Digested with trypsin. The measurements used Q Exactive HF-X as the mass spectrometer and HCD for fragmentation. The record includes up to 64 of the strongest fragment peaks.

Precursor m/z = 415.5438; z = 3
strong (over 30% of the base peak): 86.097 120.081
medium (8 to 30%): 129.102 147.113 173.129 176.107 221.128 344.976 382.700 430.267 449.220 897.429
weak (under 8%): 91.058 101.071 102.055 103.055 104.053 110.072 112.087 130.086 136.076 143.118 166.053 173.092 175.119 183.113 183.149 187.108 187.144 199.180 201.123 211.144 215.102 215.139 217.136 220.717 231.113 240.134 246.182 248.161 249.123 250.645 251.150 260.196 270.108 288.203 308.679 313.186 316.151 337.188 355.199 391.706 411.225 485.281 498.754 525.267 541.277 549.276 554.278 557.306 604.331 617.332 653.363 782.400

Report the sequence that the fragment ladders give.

Precursor m/z = 415.5438, charge = 3+, neutral mass = 1243.610 Da.

y series (read from the C-terminus; start 19.018, water plus a proton):
y1 147.113: +128.095 = K
y2 248.161: +101.048 = T
y3 411.225: +163.064 = Y
y4 525.267: +114.042 = N
y5 653.363: +128.096 = K
y6 782.400: +129.037 = E
y7 897.429: +115.029 = D
Between the last y ion and the whole peptide (MH+): 347.19 = a gap, not read here

Reading, N- to C-terminus: <gap 347.19>DEKNYTK (unresolved stretches are given as masses).

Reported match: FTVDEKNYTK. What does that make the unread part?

The gap of 347.19 is FTV, calculated 347.185.
Whole peptide: calculated 1243.608 Da, measured 1243.610.

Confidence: 99%
Annotated peaks:
120.081	immonium F
173.129	int(TV-CO)
129.102	y1-H2O
147.113	y1
221.128	a2
897.429	y7
382.700	y6-H2O 2+
449.220	y7 2+
130.086	y1-NH3
498.754	y8 2+
201.123	int(TV)
549.276	y9 2+
249.123	b2
136.076	immonium Y
525.267	y4
248.161	y2
102.055	immonium E
391.706	y6 2+
782.400	y6
215.102	int(VD)
187.108	int(VD-CO)
653.363	y5
183.113	int(TV-H2O)
411.225	y3
316.151	int(TVD)
231.113	b2-H2O